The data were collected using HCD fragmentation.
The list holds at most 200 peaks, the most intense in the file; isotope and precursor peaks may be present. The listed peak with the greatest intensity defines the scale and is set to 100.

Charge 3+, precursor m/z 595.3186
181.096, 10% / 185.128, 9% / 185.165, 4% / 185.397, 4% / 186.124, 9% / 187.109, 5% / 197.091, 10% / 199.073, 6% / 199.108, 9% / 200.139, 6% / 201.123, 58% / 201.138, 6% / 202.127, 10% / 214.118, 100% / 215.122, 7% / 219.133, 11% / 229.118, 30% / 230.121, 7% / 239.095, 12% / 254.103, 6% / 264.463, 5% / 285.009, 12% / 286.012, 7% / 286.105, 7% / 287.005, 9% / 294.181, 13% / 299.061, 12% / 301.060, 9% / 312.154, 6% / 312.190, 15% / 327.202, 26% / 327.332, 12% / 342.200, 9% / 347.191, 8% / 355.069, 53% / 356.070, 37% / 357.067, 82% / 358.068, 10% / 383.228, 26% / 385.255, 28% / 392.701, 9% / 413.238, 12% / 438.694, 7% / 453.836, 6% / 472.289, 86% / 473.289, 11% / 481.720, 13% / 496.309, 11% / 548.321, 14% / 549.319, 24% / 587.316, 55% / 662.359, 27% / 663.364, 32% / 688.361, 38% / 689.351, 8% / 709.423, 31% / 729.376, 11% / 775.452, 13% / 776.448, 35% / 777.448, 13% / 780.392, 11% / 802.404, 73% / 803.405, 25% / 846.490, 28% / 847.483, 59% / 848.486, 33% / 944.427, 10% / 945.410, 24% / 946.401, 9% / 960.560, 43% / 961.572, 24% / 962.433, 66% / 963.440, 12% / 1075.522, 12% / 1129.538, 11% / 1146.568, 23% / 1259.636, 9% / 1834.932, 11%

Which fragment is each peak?
y3 385.255
y4 472.289
y5 587.316
y6 688.361
y7 802.404
y8 962.433
y8(2+) 481.720
y9 1075.522
y10 1146.568
y11 1259.636
y13(2+) 729.376
b2 214.118
b3 327.202
b7 709.423
y7-H2O(2+) 392.701
y8-H2O 944.427
y8-NH3 945.410
y10-NH3 1129.538
b2-NH3 197.091
a2 186.124
internal-PT-H2O 181.096
internal-IA 185.128
internal-PT 199.108
internal-LPT-H2O 294.181
internal-LPT 312.190
internal-PTIA 383.228
internal-PTIAL 496.309
b2 isotope 215.122
y4 isotope 473.289
y7 isotope 803.405
y8 isotope 963.440

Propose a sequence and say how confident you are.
{"VNLPTIALC(cam)NTDSPLR": "very strong"}

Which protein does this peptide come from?
Small ribosomal subunit protein uS2B (RPSA2, A0A8I5KQE6), residues 140 to 155 (not unique: other genes encoding it, 1).

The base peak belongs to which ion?
m/z 214.118 is assigned as b2, that is, the first 2 residues (VN), charge 1+.

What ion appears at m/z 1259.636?
That's y11 at m/z 1259.636, in other words the last 11 residues (IALCNTDSPLR), charge 1+.

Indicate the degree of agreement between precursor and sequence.
Taking 595.3172 as the calculated m/z, the error equals +2.3 ppm.